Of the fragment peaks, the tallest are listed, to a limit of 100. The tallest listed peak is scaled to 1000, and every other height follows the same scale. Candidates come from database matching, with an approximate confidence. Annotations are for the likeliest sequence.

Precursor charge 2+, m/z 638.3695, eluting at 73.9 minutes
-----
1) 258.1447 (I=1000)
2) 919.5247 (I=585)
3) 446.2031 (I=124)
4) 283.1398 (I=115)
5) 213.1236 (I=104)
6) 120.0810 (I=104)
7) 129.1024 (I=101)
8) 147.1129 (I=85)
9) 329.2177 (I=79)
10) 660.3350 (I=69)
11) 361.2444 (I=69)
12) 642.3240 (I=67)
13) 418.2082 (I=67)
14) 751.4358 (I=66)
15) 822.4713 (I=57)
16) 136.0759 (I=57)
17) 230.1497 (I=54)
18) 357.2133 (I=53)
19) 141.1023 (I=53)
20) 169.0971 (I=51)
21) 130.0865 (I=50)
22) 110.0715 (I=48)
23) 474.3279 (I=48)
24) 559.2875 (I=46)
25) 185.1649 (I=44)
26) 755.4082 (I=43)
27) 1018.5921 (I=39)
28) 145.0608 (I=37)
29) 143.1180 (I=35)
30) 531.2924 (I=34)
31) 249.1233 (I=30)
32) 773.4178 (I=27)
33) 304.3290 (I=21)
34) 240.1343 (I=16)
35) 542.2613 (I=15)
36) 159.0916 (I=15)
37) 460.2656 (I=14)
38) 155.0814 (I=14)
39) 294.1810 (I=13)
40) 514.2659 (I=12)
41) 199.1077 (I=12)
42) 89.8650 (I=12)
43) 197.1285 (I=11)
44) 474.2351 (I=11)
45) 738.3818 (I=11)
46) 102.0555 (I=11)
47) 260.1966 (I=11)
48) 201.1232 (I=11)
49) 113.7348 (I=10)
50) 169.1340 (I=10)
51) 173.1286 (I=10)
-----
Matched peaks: 147.1129 is y1, 260.1966 is y2, 361.2444 is y3, 474.3279 is y4, 751.4358 is y6, 822.4713 is y7, 919.5247 is y8, 460.2656 is y8++, 1018.5921 is y9, 145.0608 is b2, 258.1447 is b3, 357.2133 is b4, 129.1024 is y1-H2O, 130.0865 is y1-NH3, 240.1343 is b3-H2O, 230.1497 is a3, 329.2177 is a4, 141.1023 is internal PA-CO, 169.0971 is internal PA, 169.1340 is internal VP-CO, 197.1285 is internal VP, 283.1398 is internal PAN, 446.2031 is internal PANY, 559.2875 is internal PANYI, 660.3350 is internal PANYIT, 136.0759 is immonium Y
Putative peptide: SGLVPANYITLK
P(correct): 99%
Could also be: none close
Share of listed intensity explained: 79%
Bonds covered: 9 of 11
Measured neutral mass: 1274.724 Da
Order taken from the database: S1-G2, N7-Y8

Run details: Proteins were subjected to digestion with trypsin. Spectra from Q Exactive.